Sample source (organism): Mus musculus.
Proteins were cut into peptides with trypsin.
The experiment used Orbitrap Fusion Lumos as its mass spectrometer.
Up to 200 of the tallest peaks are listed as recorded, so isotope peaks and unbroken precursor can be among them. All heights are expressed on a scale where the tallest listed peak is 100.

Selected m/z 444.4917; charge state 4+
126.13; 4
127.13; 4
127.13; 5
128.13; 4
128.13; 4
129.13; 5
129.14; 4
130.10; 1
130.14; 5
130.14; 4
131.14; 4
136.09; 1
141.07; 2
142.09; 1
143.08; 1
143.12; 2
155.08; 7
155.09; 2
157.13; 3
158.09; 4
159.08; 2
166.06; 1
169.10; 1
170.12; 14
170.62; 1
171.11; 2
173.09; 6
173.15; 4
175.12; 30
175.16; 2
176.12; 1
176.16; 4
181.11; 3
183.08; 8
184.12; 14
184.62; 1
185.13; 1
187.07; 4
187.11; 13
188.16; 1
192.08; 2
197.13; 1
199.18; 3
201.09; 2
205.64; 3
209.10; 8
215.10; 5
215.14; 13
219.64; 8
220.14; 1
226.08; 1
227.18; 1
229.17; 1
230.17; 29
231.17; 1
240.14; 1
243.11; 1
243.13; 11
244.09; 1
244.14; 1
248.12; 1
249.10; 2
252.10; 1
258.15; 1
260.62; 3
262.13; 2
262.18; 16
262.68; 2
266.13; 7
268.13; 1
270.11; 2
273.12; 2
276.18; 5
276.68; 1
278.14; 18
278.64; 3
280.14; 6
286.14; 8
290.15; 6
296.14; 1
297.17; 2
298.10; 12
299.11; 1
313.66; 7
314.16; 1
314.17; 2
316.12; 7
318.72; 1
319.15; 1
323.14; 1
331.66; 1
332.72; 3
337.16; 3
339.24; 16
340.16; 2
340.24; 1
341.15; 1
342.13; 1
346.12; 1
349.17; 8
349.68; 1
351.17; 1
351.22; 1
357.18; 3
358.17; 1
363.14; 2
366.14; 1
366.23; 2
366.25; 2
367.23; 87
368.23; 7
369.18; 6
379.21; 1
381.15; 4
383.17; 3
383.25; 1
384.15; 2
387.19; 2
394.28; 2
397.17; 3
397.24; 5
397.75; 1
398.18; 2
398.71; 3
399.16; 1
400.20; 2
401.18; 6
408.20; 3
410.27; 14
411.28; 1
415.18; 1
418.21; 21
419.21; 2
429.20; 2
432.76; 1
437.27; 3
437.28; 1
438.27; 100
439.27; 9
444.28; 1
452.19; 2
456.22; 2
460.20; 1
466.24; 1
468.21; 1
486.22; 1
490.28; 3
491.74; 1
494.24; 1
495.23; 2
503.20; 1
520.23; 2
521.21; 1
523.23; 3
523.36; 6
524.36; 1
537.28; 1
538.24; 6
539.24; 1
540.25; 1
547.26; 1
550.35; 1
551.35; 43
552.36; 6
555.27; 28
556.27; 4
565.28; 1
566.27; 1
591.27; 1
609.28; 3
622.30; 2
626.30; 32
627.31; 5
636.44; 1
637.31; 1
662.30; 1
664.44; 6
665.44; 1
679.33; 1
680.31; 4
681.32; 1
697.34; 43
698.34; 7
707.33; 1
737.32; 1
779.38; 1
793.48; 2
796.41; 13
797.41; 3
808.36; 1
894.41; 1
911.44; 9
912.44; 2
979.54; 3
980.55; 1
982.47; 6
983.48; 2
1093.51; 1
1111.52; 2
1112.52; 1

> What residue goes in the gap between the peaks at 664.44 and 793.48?
The spacing of 129.04 matches glutamate (E), whose residue mass is 129.04.

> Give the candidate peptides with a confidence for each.
(tmt)-HALLEADVAAHQDR (0.99)

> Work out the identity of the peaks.
reporter	126.13
reporter	127.13
reporter	127.13
reporter	128.13
reporter	128.13
reporter	129.13
reporter	129.14
reporter	130.14
reporter	130.14
reporter	131.14
internal-AA	143.08
internal-VA-CO	143.12
internal-AL-CO	157.13
y1-NH3	158.09
internal-AD-CO	159.08
internal-VA	171.11
internal-EA-CO	173.09
y1	175.12
y1 isotope	176.12
internal-AH-CO	181.11
internal-EA-H2O	183.08
b1++	184.12
b1++ isotope	184.62
internal-AL	185.13
internal-AD	187.07
internal-DV-CO	187.11
internal-LL-CO	199.18
internal-EA	201.09
internal-AH	209.10
internal-DV	215.10
internal-LE-CO	215.14
b2++	219.64
b2++ isotope	220.14
internal-LL	227.18
cleaved tag	230.17
cleaved tag isotope	231.17
internal-LE	243.13
internal-QD	244.09
internal-LE isotope	244.14
internal-HQ	266.13
y2-NH3	273.12
b3++	276.18
b3++ isotope	276.68
y4++	278.14
y4++ isotope	278.64
internal-AAH	280.14
internal-ADV	286.14
y2	290.15
internal-EAD-H2O	298.10
internal-EAD-H2O isotope	299.11
y5++	313.66
y5++ isotope	314.16
internal-LEA	314.17
internal-EAD	316.12
b4++	332.72
internal-AHQ	337.16
a1	339.24
a1 isotope	340.24
y6++	349.17
y6++ isotope	349.68
internal-ADVA	357.18
b1	367.23
b1 isotope	368.23
internal-VAAH	379.21
internal-HQD	381.15
b5++	397.24
b5++ isotope	397.75
y7++	398.71
y3-H2O	400.20
y3-NH3	401.18
internal-AAHQ	408.20
a2	410.27
a2 isotope	411.28
internal-EADV	415.18
y3	418.21
y3 isotope	419.21
internal-LEAD	429.20
b6++	432.76
b2	438.27
b2 isotope	439.27
internal-AHQD	452.19
y8++	456.22
b7++	490.28
y9++	491.74
a3	523.36
a3 isotope	524.36
y4-NH3	538.24
y4-NH3 isotope	539.24
y10-H2O++	547.26
b3	551.35
b3 isotope	552.36
y4	555.27
y4 isotope	556.27
y5-NH3	609.28
y5	626.30
y5 isotope	627.31
a4	636.44
b4	664.44
b4 isotope	665.44
y6-H2O	679.33
y6-NH3	680.31
y6-NH3 isotope	681.32
y6	697.34
y6 isotope	698.34
y7-NH3	779.38
b5	793.48
y7	796.41
y7 isotope	797.41
y8-NH3	894.41
y8	911.44
y8 isotope	912.44
b7	979.54
b7 isotope	980.55
y9	982.47
y9 isotope	983.48
y10-H2O	1093.51
y10	1111.52
y10 isotope	1112.52

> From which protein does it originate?
Spectrin alpha chain, non-erythrocytic 1 (Sptan1, P16546), residues 720 to 733.

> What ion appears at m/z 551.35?
m/z 551.35 corresponds to b3, i.e. the first 3 residues (HAL), charge 1+.

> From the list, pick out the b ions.
b1, b2, b3, b4, b5, b6 and b7.

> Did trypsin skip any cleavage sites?
There are none.